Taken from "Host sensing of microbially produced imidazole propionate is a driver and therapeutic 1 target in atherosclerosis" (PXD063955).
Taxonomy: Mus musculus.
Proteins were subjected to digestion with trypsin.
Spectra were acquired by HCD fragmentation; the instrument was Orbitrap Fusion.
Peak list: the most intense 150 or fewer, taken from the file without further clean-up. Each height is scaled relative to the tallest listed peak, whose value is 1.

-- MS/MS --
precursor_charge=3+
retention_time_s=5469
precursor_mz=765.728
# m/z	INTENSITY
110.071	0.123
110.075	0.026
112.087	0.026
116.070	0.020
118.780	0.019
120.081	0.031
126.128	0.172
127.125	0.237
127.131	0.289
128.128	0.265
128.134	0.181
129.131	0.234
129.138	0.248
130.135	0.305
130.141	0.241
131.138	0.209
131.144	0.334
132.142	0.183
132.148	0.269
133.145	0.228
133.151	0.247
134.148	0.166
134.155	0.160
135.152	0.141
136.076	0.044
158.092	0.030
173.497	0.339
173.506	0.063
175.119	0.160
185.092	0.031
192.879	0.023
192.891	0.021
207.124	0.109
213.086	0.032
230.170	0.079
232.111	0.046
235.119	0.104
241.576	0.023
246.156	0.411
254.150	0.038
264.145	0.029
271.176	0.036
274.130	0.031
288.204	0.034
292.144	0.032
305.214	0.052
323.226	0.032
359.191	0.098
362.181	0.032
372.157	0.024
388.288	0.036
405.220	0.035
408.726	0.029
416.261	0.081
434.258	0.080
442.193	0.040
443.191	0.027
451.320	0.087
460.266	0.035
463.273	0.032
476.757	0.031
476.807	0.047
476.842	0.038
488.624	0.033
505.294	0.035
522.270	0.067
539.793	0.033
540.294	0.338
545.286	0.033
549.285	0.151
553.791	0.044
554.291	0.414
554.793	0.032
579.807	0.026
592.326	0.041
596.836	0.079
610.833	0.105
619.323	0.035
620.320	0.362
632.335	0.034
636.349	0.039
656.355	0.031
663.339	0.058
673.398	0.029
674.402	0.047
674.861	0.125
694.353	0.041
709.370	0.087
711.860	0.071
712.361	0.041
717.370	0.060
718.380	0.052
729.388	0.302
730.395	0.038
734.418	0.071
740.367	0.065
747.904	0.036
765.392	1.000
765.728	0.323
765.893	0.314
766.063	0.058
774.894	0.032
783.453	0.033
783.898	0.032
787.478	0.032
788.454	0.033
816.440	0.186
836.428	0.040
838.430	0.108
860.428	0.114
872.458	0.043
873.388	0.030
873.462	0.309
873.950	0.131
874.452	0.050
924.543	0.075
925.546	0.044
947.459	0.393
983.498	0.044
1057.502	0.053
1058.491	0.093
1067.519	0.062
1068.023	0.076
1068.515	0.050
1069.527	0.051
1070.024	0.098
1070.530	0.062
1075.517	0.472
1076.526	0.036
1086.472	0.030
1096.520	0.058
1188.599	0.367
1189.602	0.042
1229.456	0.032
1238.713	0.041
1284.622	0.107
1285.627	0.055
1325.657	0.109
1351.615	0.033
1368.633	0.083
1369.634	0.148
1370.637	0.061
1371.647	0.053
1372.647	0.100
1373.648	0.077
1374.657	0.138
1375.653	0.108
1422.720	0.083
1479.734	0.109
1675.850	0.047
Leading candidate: [+304.2071]-EDAPVGPHLQSMPSEQIR [0.99]
Modifications: a TMTpro tag on the N-terminus
Molecular formula: C92[13C]7H160N26[15N]2O32S
Calculated mass: 2294.1650 Da
Precursor neutral mass: 2294.162 Da
Stretches of unproven order: S14-E15
Annotated peaks:
| m/z | ion |
|---|---|
| 175.119 | y1 |
| 288.204 | y2 |
| 416.261 | y3 |
| 632.335 | y5 |
| 729.388 | y6 |
| 860.428 | y7 |
| 947.459 | y8 |
| 1075.517 | y9 |
| 1188.599 | y10 |
| 1325.657 | y11 |
| 663.339 | y11(2+) |
| 1422.720 | y12 |
| 711.860 | y12(2+) |
| 1479.734 | y13 |
| 740.367 | y13(2+) |
| 1675.850 | y15 |
| 838.430 | y15(2+) |
| 873.950 | y16(2+) |
| 434.258 | b1 |
| 549.285 | b2 |
| 620.320 | b3 |
| 717.370 | b4 |
| 816.440 | b5 |
| 873.462 | b6 |
| 554.291 | b8(2+) |
| 610.833 | b9(2+) |
| 674.861 | b10(2+) |
| 783.898 | b12(2+) |
| 158.092 | y1-NH3 |
| 271.176 | y2-NH3 |
| 1057.502 | y9-H2O |
| 1058.491 | y9-NH3 |
| 545.286 | b8-H2O(2+) |
| 709.370 | b11-H2O(2+) |
| 774.894 | b12-H2O(2+) |
| 592.326 | a3 |
| 765.728 | precursor(3+) |
| 185.092 | internal PS |
| 207.124 | internal PH-CO |
| 235.119 | internal PH |
| 254.150 | internal PVG |
| 442.193 | internal PSEQ |
| 110.071 | imm H |
| 112.087 | imm R-NH3 |
| 305.214 | tag ion |
| 126.128 | tag reporter |
| 127.125 | tag reporter |
| 127.131 | tag reporter |
| 128.128 | tag reporter |
| 128.134 | tag reporter |
| 129.131 | tag reporter |
| 129.138 | tag reporter |
| 130.135 | tag reporter |
| 130.141 | tag reporter |
| 131.138 | tag reporter |
| 131.144 | tag reporter |
| 132.142 | tag reporter |
| 132.148 | tag reporter |
| 133.145 | tag reporter |
| 133.151 | tag reporter |
| 134.148 | tag reporter |
| 134.155 | tag reporter |
| 135.152 | tag reporter |
| 554.793 | b8(2+) iso1 |
| 712.361 | y12(2+) iso1 |
| 718.380 | b4 iso1 |
| 730.395 | y6 iso1 |
| 766.063 | precursor(3+) iso1 |
| 874.452 | y16(2+) iso1 |
| 1076.526 | y9 iso1 |
| 1189.602 | y10 iso1 |